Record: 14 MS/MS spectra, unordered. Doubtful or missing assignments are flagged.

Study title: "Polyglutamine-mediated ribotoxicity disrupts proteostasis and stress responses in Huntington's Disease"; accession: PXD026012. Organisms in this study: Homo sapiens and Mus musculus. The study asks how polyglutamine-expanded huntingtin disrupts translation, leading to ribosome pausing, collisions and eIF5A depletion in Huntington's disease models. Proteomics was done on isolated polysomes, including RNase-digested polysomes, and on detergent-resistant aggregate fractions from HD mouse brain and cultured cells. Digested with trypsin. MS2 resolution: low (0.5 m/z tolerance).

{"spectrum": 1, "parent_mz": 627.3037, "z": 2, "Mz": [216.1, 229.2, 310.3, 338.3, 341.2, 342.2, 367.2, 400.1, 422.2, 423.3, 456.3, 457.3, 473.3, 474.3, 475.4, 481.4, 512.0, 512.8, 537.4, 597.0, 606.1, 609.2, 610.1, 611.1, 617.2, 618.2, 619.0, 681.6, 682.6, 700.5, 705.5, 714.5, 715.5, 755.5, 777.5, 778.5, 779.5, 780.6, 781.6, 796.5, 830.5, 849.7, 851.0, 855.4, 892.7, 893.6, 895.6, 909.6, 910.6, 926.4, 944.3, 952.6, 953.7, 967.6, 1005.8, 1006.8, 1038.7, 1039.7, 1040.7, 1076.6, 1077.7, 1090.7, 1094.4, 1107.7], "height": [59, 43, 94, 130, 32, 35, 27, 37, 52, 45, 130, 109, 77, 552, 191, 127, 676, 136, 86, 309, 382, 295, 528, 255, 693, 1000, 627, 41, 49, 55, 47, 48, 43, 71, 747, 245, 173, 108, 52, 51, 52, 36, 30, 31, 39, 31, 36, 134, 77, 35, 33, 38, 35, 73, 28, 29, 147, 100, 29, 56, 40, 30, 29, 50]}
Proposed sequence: NTEEEGLK(carb)YK 90%
Peak identities:
  618.2 parent-18^2
  474.3 b4
  475.4 b4 iso1
  1038.7 y8
  909.6 y7
  456.3 b4-18
  481.4 y3
  780.6 y6
  1039.7 y8 iso1
  310.3 y2
  910.6 y7 iso1
  755.5 b7-18
  216.1 b2
  781.6 y6 iso1
  1107.7 b9
  926.4 b8-18

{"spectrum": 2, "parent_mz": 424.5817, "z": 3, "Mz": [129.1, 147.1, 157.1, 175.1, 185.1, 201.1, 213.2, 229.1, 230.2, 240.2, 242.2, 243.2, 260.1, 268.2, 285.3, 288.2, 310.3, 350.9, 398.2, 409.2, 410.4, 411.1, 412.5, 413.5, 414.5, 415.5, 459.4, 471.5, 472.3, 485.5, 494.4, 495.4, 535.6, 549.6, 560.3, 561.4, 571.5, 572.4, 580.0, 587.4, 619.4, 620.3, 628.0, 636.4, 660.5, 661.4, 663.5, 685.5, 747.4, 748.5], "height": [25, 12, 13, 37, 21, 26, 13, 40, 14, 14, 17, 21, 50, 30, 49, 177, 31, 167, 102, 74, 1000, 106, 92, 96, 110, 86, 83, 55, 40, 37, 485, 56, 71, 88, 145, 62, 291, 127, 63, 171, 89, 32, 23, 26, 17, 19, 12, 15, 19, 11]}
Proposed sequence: (carb)-LKGDDLQAIKK 65%; alternatively LK(carb)GDDLQAIKK 25%
Peak identities for the first candidate:
  494.4 y9^2
  587.4 y5
  350.9 y6^2
  398.2 b7-18^2
  549.6 y10-18^2
  459.4 y4
  285.3 b2
  268.2 b2-17
  685.5 b6

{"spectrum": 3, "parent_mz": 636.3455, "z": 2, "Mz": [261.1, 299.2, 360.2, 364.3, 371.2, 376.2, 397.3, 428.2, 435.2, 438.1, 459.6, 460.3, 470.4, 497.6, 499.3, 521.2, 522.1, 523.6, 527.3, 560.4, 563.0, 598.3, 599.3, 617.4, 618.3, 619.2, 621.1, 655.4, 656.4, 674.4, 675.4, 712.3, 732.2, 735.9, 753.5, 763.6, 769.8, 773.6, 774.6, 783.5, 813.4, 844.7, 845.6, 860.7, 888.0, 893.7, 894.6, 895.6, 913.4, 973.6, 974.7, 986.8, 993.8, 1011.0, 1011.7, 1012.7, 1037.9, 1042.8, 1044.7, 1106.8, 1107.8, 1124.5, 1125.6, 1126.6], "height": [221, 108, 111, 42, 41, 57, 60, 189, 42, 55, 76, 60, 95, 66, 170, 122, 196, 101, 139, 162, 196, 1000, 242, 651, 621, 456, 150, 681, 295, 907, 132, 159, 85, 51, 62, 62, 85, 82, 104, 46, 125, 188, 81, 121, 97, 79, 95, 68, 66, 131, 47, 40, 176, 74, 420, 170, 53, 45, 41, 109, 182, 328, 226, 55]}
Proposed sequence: (carb)-AALEAVGGTVVLE 85%; alternatively something unlisted 15%
Peak identities:
  598.3 b6
  674.4 y7
  655.4 b7
  617.4 y6
  1011.7 b11
  1124.5 b12
  656.4 b7 iso1
  599.3 b6 iso1
  1125.6 b12 iso1
  261.1 y2
  428.2 b4
  844.7 y9
  499.3 b5
  1012.7 b11 iso1
  560.4 y5
  712.3 b8
  675.4 y7 iso1
  973.6 y10
  813.4 b9
  360.2 y3
  1106.8 b12-18
  299.2 b3
  894.6 b10-18
  773.6 y8
  845.6 y9 iso1
  895.6 b10-18 iso1
  974.7 y10 iso1

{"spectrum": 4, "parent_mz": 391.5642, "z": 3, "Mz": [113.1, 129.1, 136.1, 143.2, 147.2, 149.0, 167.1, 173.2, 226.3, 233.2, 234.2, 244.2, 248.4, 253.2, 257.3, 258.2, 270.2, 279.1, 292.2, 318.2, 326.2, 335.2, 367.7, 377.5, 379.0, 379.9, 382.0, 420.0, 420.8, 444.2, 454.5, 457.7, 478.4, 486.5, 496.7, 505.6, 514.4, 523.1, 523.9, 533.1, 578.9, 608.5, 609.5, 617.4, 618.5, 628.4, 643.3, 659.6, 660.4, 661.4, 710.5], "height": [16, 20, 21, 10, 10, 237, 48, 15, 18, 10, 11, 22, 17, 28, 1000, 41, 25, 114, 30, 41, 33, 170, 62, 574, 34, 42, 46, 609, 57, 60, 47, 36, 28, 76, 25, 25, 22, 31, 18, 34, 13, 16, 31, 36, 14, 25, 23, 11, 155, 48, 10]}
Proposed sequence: KQ(deam)LPGVKSEGK isolated at M+1 15%; alternatively KQLPGVKSEGK isolated at M+2 5%; alternatively QVPRKQTTSK 5%; alternatively something unlisted 75%
Peak identities for the first candidate:
  420.0 y4 or b8^2
  129.1 y1-18

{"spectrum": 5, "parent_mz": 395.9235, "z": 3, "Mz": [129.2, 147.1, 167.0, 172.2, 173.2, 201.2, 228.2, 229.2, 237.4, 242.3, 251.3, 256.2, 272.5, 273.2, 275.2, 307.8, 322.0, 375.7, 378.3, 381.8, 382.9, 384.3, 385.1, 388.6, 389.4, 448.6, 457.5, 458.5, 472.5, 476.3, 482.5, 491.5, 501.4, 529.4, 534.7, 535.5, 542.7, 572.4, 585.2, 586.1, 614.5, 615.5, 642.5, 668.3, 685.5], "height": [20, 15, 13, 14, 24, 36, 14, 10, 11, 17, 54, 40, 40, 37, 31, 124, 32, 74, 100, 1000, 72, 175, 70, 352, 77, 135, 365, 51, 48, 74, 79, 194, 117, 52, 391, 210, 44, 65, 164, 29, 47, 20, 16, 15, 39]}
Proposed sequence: TK(carb)EAVLLLKK 55%; alternatively (carb)-TKEAVLLLKK 35%
Peak identities for the first candidate:
  457.5 y8^2
  388.6 y3
  384.3 b3-18 or y7-17^2
  448.6 y8-18^2
  307.8 y5^2
  501.4 y4
  572.4 b5
  251.3 y4^2
  614.5 y5
  256.2 b2-17
  685.5 b6
  273.2 b2
  275.2 y2
  615.5 y5 iso1

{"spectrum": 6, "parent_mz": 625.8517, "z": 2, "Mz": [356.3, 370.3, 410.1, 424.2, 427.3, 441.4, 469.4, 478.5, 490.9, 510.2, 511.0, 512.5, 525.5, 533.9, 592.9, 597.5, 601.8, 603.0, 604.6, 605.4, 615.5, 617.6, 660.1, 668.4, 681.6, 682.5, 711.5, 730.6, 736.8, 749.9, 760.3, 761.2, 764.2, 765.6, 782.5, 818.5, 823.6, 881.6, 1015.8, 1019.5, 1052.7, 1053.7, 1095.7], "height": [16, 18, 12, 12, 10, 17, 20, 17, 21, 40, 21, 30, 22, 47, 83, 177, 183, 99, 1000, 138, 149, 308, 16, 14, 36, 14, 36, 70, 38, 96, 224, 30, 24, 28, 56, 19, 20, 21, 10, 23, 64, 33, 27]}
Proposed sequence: IAGQVAAANK(carb)KH 45%; alternatively IAGQVAAANKK(carb)H 40%; alternatively something unlisted 15%
Peak identities for the first candidate:
  782.5 y7
  533.9 y10^2
  711.5 y6
  512.5 a6
  765.6 y7-17
  1095.7 b11
  881.6 y8

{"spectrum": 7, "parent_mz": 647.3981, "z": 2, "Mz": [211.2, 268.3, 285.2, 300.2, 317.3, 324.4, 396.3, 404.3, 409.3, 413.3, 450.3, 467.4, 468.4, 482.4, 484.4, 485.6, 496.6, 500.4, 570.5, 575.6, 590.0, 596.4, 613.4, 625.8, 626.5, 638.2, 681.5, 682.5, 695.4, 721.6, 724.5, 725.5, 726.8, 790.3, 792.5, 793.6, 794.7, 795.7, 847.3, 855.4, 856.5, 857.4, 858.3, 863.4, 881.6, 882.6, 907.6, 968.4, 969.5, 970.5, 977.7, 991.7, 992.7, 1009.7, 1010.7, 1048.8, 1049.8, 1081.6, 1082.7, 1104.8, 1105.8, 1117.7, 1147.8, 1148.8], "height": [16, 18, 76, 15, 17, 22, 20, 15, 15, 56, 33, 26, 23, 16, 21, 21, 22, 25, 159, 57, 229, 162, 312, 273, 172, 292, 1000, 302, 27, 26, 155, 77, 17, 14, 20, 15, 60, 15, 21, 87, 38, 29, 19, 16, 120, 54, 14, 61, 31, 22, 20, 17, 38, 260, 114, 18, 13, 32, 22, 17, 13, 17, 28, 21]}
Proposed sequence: LK(carb)QSLPPGLAVK 60%; alternatively (carb)-LKQSLPPGLAVK 30%
Peak identities for the first candidate:
  681.5 y7
  613.4 b5
  682.5 y7 iso1
  638.2 parent-18^2
  1009.7 y10
  596.4 b5-17
  881.6 y9
  1010.7 y10 iso1
  285.2 b2
  794.7 y8
  882.6 y9 iso1
  1147.8 b11
  500.4 b4
  1148.8 b11 iso1
  977.7 b9
  268.3 b2-17
  317.3 y3
  795.7 y8 iso1

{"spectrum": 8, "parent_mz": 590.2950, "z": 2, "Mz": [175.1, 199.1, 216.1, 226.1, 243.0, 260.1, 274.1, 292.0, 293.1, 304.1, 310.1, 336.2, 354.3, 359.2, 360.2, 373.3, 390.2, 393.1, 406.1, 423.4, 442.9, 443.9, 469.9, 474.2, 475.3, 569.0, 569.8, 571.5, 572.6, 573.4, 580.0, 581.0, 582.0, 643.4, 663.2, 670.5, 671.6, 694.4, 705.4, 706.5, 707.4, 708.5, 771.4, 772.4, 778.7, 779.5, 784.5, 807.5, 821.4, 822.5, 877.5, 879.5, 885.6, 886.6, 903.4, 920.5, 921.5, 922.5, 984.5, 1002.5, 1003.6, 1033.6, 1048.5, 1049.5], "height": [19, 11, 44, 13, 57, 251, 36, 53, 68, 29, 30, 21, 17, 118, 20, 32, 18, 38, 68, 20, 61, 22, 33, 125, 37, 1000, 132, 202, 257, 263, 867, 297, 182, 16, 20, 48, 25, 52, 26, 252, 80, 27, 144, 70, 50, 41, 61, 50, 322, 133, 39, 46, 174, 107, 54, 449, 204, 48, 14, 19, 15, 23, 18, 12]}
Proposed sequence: MQVDPQK(carb)YK 85%; alternatively something unlisted 15%
Peak identities:
  920.5 y7
  821.4 y6
  706.5 y5
  260.1 b2
  921.5 y7 iso1
  571.5 b5
  822.5 y6 iso1
  474.2 b4
  359.2 b3
  707.4 y5 iso1
  293.1 y2-17
  243.0 b2-17
  903.4 y7-17
  475.3 b4 iso1
  310.1 y2
  1033.6 b8
  360.2 b3 iso1

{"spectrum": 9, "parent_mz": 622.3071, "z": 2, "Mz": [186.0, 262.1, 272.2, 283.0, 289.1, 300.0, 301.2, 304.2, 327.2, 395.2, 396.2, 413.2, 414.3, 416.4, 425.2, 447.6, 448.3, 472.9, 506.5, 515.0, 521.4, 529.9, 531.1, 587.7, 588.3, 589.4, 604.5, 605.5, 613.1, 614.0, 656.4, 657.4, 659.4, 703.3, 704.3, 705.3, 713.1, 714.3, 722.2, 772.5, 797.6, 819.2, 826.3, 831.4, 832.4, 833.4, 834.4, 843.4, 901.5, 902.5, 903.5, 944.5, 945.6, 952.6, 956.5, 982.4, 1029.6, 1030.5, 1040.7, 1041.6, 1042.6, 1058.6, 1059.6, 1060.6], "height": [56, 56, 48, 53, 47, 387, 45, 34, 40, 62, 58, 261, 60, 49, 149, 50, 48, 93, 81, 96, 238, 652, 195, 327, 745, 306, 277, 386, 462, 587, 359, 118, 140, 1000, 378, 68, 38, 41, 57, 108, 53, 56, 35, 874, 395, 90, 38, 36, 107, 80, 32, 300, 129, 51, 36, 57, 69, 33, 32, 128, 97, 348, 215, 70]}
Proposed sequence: (cam)-GANLKDYYSR 60%; alternatively something unlisted 40%
Peak identities:
  703.3 y5
  831.4 y6
  588.3 y4
  529.9 y8^2
  613.1 parent-18^2
  832.4 y6 iso1
  300.0 b3
  704.3 y5 iso1
  656.4 b6
  1058.6 y8
  589.4 y4 iso1
  944.5 y7
  413.2 b4
  1059.6 y8 iso1
  425.2 y3
  945.6 y7 iso1
  1041.6 y8-17 or a9
  657.4 b6 iso1
  472.9 y7^2
  395.2 b4-18
  414.3 b4 iso1
  982.4 b8
  186.0 b2
  262.1 y2
  283.0 b3-17
  416.4 y6^2
  272.2 a3

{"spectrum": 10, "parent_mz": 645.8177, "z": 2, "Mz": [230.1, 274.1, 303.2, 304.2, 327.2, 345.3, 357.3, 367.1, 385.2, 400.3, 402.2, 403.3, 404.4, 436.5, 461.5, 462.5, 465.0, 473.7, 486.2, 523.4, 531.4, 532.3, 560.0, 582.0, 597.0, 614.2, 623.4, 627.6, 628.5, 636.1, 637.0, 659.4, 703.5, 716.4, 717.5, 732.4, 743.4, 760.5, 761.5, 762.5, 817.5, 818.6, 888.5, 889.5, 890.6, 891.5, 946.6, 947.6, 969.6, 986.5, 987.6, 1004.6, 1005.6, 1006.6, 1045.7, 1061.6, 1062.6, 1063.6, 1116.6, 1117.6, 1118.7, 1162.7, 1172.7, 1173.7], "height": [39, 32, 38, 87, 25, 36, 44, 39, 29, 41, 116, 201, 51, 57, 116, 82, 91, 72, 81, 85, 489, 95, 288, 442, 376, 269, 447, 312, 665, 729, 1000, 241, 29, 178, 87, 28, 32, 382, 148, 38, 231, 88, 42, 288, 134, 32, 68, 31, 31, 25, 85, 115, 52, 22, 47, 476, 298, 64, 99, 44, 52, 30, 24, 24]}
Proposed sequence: no confident match

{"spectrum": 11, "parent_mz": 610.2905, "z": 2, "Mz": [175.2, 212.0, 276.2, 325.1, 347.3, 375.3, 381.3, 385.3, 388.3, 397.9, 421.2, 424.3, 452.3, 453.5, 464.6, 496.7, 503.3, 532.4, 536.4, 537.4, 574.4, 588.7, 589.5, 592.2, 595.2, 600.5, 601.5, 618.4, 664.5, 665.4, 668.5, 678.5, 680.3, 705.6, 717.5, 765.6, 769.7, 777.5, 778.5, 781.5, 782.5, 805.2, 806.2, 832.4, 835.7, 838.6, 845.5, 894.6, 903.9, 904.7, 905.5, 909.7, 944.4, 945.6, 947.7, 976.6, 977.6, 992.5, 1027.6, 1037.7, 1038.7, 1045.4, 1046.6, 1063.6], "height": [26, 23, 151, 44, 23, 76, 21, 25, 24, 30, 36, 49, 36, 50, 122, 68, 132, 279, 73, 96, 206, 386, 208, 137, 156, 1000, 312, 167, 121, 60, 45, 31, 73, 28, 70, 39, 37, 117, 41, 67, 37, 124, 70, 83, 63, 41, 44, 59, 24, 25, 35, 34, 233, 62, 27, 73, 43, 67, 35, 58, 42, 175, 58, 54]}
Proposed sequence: (carb)-LAC(cam)DVDQVTR 90%
Peak identities:
  532.4 y9^2
  944.4 b8
  1045.4 b9
  618.4 y5
  276.2 y2
  503.3 b4 or y4
  832.4 y7
  375.3 y3
  496.7 y8^2
  992.5 y8
  945.6 b8 iso1
  1063.6 y9
  845.5 b7
  1027.6 b9-18
  175.2 y1
  388.3 b3

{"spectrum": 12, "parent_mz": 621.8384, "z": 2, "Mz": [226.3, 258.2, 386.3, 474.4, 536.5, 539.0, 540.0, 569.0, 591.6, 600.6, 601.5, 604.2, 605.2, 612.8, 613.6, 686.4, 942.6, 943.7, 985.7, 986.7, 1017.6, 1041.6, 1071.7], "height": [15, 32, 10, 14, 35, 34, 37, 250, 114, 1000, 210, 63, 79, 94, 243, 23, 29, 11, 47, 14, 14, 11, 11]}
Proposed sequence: KPTTEEK(carb)KPAA 25%; alternatively K(carb)PTTEEKKPAA 5%; alternatively something unlisted 70%
Peak identities for the first candidate:
  612.8 parent-18^2
  985.7 b8
  258.2 y3
  226.3 b2
  1017.6 y9
  986.7 b8 iso1
  386.3 y4

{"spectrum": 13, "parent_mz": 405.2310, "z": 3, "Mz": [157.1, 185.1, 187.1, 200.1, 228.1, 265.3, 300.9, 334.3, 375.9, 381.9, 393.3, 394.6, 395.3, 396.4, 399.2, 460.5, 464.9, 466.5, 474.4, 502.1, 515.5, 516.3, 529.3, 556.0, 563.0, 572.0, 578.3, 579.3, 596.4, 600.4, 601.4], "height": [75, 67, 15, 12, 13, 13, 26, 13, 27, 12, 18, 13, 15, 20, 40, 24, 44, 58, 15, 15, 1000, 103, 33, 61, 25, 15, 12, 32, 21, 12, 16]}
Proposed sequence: not identified

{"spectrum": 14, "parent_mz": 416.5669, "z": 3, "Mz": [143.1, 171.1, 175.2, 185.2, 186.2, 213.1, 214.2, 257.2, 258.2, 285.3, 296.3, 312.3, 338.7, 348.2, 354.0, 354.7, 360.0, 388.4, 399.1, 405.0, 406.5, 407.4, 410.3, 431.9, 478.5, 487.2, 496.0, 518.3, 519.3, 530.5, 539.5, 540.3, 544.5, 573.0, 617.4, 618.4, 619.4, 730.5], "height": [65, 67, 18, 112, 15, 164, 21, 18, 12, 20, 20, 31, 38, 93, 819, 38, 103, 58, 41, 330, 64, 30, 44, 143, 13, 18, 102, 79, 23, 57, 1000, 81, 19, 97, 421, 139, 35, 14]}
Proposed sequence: none found